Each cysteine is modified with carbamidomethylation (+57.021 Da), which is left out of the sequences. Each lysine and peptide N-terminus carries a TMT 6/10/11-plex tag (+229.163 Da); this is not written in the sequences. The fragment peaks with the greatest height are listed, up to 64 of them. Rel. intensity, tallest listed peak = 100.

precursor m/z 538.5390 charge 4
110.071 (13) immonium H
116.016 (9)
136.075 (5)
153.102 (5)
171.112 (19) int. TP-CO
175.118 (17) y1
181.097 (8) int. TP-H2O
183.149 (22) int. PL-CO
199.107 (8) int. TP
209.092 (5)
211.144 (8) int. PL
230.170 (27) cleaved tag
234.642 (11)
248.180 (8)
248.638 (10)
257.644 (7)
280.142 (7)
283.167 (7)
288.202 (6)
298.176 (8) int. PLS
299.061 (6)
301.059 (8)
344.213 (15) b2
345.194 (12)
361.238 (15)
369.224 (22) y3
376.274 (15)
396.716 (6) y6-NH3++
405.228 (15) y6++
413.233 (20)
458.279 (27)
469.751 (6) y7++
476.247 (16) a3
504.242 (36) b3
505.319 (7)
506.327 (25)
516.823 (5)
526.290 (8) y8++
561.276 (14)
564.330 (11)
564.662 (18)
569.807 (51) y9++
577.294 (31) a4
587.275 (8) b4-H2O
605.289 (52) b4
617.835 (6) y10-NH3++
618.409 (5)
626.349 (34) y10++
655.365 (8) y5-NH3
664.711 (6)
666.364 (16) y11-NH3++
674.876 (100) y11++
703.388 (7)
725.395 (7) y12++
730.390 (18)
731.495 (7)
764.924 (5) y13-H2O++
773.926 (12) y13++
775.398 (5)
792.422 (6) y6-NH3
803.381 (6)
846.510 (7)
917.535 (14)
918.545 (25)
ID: GGCTPTPLSLEHFRPPR
ID confidence: 99%
PTMs: only the fixed ones
Chemical formula: C92[13C]4H152N27[15N]O26S
Precursor mass error: +0.5 ppm
Bonds covered: 12 of 16
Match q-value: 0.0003
Protein: Heteroous nuclear ribonucleoprotein A1 (HNRNPA1, A0A8V0ZRC6)
Protein positions: 362-378
Organism: Gallus gallus
Observed mass: 2150.127 Da
Order not shown by the fragments: G1-G2, H12-R14

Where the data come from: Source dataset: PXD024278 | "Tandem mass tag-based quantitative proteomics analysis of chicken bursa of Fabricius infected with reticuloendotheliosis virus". Sample species: Gallus gallus. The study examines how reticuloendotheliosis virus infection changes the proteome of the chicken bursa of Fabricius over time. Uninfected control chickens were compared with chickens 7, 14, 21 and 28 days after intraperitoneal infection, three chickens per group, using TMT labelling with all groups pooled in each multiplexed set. Recorded for this sample: strain: specific-pathogen-free chicken; material: bursa of Fabricius; fraction: 8. Protein cleavage by trypsin. Setup: Q Exactive Plus, HCD.